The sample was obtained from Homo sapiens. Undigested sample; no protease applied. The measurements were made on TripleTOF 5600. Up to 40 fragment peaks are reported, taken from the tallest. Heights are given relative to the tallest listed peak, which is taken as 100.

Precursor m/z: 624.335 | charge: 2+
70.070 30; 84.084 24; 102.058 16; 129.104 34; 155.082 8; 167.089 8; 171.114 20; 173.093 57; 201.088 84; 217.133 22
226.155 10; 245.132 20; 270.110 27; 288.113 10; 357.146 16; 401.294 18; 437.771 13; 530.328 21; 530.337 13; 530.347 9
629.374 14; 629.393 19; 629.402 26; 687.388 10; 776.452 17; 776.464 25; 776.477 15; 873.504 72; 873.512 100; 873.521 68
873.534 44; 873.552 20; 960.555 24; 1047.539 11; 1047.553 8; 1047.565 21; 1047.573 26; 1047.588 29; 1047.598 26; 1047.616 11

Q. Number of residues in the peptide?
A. 11 amino acid residues.

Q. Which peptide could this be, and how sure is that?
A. AESSPFVERLL - 99%

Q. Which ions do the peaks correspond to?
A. 173.093 -> a2; 201.088 -> b2; 270.110 -> b3-H2O; 357.146 -> b4-H2O; 401.294 -> y3; 530.328 -> y4; 629.402 -> y5; 776.464 -> y6; 873.521 -> y7; 960.555 -> y8; 1047.588 -> y9

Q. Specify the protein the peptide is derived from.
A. Endoplasmin (HSP90B1, P14625), residues 549 to 559.

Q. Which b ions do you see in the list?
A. b2.

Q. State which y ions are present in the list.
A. y3, y4, y5, y6, y7, y8 and y9.